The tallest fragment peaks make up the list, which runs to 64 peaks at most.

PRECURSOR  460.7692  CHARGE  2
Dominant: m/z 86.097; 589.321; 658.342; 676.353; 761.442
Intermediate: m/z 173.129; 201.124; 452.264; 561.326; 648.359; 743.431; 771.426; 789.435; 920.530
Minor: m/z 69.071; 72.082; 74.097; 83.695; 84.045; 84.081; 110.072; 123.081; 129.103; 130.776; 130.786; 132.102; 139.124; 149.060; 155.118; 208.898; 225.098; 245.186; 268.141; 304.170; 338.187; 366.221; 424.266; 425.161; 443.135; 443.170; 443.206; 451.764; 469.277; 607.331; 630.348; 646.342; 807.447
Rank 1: [Gln->pyro-Glu]-QRALHSIL
ID confidence: 98%
Chemical formula: C41H69N13O11
Monoisotopic mass: 919.5240 Da
Error: -0.1 ppm
Intensity explained: 86%
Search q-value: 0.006
Source protein: Presenilin-1 (PSEN1, P49768)
Residues: 127-134
Order not shown by the fragments: Q1-R2, A3-L4
Peak labels:
  676.353 b6
  589.321 b5
  658.342 b6-H2O
  86.097 Imm-L/I
  761.442 a7
  561.326 a5
  648.359 a6
  920.530 precursor
  173.129 SI-CO internal
  771.426 b7-H2O
  789.435 b7
  452.264 b4
  201.124 SI internal
  245.186 y2
  451.764 precursor-H2O^2
  132.102 y1
  110.072 Imm-H
  424.266 a4
  268.141 b2
  469.277 y4
  225.098 HS internal
  84.045 a1

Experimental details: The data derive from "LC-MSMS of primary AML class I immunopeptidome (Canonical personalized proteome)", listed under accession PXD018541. The biological source of the sample is Homo sapiens. Sample details: material: leukemic blasts; clinical group: acute myeloid leukemia; extract: MHC class I peptides. These are peptides measured without any protease digest. Mass spectrometer used: Q Exactive HF.